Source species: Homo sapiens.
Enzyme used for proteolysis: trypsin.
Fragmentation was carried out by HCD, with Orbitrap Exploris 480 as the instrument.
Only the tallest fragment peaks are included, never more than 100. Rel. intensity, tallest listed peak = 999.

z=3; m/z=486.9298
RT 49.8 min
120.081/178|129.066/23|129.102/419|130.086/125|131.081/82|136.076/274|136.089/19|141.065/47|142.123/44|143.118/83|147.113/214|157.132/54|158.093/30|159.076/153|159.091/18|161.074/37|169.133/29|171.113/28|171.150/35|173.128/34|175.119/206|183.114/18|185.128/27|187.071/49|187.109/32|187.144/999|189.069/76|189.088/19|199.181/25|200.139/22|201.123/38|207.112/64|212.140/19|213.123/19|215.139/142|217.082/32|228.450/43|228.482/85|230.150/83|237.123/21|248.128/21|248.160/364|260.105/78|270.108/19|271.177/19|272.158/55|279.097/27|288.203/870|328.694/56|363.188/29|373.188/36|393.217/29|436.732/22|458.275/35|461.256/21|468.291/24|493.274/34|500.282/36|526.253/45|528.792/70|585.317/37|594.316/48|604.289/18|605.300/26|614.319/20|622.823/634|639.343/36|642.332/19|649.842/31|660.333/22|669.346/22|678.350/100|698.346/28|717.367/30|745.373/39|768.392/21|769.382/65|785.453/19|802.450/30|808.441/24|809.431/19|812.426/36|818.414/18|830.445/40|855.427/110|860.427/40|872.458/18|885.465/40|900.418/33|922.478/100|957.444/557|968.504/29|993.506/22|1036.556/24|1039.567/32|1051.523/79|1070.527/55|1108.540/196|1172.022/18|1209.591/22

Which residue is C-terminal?
Arginine (R)

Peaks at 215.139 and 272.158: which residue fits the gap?
The difference is 57.019, which corresponds to glycine (G), residue mass 57.021.

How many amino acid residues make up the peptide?
13 residues long.

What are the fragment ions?
175.119 [y1+ +R]; 288.203 [y2+ +L]; 500.282 [y4+ +PD]; 328.694 [y5++ +R]; 393.217 [y6++ +E]; 872.458 [y7+ +S]; 436.732 [y7++]; 493.274 [y8++ +I]; 528.792 [y9++ +A]; 594.316 [y10++ +M]; 622.823 [y11++ +G]; 215.139 [b2+ +TL]; 272.158 [b3+ +G]; 158.093 [y1-NH3+]; 271.177 [y2-NH3+]; 768.392 [y6-NH3+]; 855.427 [y7-NH3+]; 187.144 [a2+]; 143.118 [internal LG-CO]; 157.132 [internal AI-CO]; 161.074 [internal GM-CO]; 171.113 [internal LG]; 173.128 [internal IS-CO]; 183.114 [internal IS-H2O]; 185.128 [internal AI]; 189.069 [internal GM]; 189.088 [internal SE-CO]; 201.123 [internal IS]; 217.082 [internal SE]; 260.105 [internal GMA]; 373.188 [internal LGMA]

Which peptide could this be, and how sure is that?
TLGMAISERPDLR (confident)
Probably co-isolated: TGENFRLIYDTK, 3+, precursor 486.25. Ions: 147.113 [y1+]; 159.076 [b2+]; 248.160 [y2+]; 363.188 [y3+]; 526.253 [y4+]; 818.414 [b7+]; 1209.591 [b10+]